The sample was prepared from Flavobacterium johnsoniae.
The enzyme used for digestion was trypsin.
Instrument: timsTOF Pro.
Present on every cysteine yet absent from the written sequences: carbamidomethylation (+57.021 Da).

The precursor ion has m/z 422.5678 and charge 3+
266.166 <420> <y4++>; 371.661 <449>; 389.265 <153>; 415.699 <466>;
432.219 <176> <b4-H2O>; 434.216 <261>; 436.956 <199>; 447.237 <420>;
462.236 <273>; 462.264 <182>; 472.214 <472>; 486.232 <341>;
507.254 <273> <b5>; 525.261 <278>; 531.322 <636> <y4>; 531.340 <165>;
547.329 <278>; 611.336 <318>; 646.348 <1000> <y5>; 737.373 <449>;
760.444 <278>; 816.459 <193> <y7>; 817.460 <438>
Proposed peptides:
1. KYGTGIDVEKR, probability 0.90
Formula: C55H92N16O18 | Calculated monoisotopic mass: 1264.6776 Da | Mass error: +3.2 ppm | Intensity explained: 33% | Backbone bonds with an ion: 4 of 10 | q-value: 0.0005 | Stretches of unproven order: K1-T4, V8-R11